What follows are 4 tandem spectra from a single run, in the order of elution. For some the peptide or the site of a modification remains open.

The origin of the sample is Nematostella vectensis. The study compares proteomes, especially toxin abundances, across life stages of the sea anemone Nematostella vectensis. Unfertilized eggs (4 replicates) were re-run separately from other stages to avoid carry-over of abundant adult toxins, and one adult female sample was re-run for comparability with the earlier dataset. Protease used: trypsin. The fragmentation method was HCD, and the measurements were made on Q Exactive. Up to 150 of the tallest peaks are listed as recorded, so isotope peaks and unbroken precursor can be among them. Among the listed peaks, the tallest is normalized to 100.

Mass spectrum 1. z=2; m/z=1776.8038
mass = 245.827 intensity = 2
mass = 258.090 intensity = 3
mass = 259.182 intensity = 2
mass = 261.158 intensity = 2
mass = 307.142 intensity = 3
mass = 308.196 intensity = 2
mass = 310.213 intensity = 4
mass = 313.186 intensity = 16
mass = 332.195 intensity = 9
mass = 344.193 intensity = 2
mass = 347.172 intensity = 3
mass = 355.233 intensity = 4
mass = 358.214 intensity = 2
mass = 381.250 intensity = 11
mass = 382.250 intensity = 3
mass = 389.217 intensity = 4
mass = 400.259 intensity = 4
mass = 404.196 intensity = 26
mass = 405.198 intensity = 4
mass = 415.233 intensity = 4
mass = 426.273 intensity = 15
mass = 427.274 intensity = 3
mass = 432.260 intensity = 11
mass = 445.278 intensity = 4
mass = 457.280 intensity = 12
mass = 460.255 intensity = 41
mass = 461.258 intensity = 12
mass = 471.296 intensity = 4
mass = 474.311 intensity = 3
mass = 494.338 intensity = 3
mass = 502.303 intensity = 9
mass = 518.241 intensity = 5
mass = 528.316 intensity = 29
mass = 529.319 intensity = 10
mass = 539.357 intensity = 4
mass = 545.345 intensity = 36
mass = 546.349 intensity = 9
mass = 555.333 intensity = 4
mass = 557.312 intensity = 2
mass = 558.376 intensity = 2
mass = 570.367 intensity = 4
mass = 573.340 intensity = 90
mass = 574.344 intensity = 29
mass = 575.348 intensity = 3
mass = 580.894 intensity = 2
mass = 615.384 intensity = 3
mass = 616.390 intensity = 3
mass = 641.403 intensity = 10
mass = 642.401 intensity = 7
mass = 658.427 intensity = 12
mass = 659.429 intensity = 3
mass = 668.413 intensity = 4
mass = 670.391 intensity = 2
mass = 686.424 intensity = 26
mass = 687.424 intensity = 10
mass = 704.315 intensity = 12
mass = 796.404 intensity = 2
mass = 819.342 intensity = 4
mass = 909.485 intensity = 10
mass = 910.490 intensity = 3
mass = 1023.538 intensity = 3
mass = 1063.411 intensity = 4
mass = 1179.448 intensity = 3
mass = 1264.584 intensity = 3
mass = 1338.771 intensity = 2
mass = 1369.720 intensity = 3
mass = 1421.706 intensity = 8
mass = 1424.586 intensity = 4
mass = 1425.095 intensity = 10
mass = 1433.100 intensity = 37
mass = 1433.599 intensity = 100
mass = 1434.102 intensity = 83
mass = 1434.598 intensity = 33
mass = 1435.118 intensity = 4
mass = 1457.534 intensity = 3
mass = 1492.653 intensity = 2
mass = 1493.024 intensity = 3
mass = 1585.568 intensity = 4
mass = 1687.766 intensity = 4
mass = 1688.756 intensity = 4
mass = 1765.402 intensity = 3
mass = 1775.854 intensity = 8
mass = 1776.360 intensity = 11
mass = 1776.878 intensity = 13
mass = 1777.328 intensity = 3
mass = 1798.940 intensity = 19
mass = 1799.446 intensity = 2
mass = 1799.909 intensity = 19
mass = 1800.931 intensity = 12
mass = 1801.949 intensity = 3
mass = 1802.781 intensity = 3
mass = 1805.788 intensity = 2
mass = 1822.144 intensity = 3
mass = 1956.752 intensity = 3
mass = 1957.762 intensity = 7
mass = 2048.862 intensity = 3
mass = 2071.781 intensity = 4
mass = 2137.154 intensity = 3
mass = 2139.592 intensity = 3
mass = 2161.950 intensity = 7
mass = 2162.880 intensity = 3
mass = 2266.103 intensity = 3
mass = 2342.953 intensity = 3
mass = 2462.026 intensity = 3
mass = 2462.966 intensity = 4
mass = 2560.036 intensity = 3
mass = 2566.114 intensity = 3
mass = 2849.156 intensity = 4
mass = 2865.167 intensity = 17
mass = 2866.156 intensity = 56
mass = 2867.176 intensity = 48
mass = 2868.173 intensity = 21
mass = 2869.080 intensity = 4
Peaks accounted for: y23²⁺ 1433.599; b6 573.340; y23²⁺ 13C 1434.102; y23 2866.156; y23 13C 2867.176; b5 460.255; a6 545.345; y23²⁺ 13C2 1434.598; b6 13C 574.344; y3 404.196; b7 686.424; y23 13C2 2868.173; b4 313.186; y5 704.315; b5 13C 461.258; a7 658.427; a5 432.260; b7 13C 687.424; y23-NH3²⁺ 1425.095; a6 13C 546.349; internal LAF 332.195; y15 13C 1957.762; y4 518.241; internal LAFL 445.278; y8 1063.411; b6-H2O 555.333; b7-H2O 668.413; y6 819.342; y12 1585.568; y3 13C 405.198; y23-H2O²⁺ 1424.586; y23-NH3 2849.156; internal FLIP 471.296; b13 1369.720; y15 1956.752; b6 13C2 575.348; internal PC[Carbamidomethyl] 258.090; a7 13C 659.429; y2 307.142; y18 2342.953; internal IPP 308.196; internal FL 261.158
Candidate: GALAFLIPPITN[Deamidated]C[Carbamidomethyl]LINQEEYDDEDDWNPC[Carbamidomethyl]K isolated at M+1, probability 0.75; GALAFLIPPITNC[Carbamidomethyl]LIN[Deamidated]QEEYDDEDDWNPC[Carbamidomethyl]K isolated at M+1, probability 0.10

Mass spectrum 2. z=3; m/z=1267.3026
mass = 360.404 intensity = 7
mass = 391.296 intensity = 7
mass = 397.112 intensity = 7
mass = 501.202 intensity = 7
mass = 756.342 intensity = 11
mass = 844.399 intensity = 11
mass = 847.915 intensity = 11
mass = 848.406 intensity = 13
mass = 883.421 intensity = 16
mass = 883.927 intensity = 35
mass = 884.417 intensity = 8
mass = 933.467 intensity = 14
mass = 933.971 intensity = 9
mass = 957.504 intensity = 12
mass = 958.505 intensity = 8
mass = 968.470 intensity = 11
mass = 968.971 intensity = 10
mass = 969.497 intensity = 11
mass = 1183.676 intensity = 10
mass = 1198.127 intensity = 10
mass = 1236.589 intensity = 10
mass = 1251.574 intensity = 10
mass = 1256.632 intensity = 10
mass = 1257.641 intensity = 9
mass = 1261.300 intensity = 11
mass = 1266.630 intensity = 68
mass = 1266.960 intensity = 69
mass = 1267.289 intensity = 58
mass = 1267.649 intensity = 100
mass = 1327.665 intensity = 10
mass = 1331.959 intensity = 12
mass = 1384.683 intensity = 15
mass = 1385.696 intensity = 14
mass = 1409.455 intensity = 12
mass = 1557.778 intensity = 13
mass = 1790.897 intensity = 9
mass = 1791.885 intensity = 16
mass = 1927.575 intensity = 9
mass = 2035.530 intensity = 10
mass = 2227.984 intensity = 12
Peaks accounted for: b17²⁺ 13C 883.927; b17²⁺ 883.421; y17 13C 1791.885; y13 1384.683; y13 13C 1385.696; y8 957.504; b16²⁺ 847.915; y7 844.399; b19²⁺ 968.470; y11 1256.632; y12 1327.665; b19²⁺ 13C 968.971; b11 1251.574; y17 1790.897; y11 13C 1257.641; y8 13C 958.505
Candidate: HNLEGYADTHISTAIAAVAASFTAGADAIIC[Carbamidomethyl]LTHTGR isolated at M+3, probability 0.90
Order not shown by the fragments: H1-I11, S12-A16, V18-A19, S21-A24, D27-I29, C31-R37

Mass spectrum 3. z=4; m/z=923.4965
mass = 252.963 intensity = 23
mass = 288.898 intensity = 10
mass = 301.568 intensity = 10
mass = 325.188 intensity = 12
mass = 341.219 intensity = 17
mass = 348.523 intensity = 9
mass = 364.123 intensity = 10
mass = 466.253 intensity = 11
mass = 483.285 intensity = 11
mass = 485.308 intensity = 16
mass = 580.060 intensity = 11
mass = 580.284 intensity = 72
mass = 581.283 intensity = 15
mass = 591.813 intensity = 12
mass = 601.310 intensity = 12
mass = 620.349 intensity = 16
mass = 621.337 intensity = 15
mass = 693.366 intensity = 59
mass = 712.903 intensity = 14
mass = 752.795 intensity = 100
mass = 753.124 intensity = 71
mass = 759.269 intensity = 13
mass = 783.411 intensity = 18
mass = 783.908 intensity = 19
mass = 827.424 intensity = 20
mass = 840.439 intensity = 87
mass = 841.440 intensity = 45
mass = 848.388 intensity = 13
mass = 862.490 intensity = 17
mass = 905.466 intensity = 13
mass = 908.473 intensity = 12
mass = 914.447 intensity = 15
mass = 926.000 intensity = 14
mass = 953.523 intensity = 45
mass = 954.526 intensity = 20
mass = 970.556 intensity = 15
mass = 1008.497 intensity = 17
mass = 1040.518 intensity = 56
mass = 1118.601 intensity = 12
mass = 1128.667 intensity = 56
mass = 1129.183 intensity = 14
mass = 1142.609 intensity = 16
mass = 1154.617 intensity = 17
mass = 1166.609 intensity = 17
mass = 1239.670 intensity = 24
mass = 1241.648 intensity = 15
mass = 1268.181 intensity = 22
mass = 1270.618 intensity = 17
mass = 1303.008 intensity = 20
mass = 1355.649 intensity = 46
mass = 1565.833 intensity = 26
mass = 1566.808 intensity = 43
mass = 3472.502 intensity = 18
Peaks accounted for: y6 840.439; y4 580.284; y5 693.366; y11 1355.649; y7 953.523; y6 13C 841.440; y13 1565.833; b10 1239.670; b23²⁺ 1268.181; y7 13C 954.526; y13²⁺ 13C 783.908; y13²⁺ 783.411; y9 1154.617; b10²⁺ 620.349; y4 13C 581.283
Candidate: KVPALQYLYYLAQIGIAMSPLSNNSLFLNYQR isolated at M+2, probability 0.75; KVPALQYLYYLAQIGIAMSPLSN[Deamidated]NSLFLNYQR isolated at M+1, probability 0.10

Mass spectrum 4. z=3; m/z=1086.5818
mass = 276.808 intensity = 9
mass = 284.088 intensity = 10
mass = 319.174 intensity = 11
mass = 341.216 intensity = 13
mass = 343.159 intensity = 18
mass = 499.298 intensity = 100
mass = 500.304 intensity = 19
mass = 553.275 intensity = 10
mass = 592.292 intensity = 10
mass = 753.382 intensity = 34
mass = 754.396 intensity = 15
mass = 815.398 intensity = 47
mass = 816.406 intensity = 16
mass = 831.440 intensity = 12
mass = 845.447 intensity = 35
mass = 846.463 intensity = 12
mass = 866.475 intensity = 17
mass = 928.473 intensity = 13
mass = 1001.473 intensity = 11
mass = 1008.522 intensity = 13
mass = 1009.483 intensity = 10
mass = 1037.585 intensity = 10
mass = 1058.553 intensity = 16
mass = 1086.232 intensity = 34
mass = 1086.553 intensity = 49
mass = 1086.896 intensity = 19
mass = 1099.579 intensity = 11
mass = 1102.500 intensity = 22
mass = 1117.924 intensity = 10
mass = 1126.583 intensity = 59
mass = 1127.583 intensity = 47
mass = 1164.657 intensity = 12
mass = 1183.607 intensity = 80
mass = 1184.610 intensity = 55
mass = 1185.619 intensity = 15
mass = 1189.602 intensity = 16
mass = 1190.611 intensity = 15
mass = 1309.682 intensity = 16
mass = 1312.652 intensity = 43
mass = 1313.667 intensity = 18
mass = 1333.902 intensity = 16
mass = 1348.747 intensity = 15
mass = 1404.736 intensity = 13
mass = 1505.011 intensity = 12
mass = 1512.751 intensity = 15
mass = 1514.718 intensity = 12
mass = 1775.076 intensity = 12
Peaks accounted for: y4 499.298; y11 1183.607; y10 1126.583; y11 13C 1184.610; y7 815.398; y10 13C 1127.583; y12 1312.652; y4 13C 500.304; y12 13C 1313.667; b3 343.159; y7 13C 816.406; y14 1512.751; y11 13C2 1185.619; b7 754.396; y8 928.473; internal NLL 341.216; b9-NH3 1001.473
Candidate: LDNLLNAYTSLEGLILSLEGPTINSDPNIR isolated at M+2, probability 0.90
Order not shown by the fragments: L1-N3, L4-A7, Y8-L16, S17-L18, P21-T22, N24-D26, P27-R30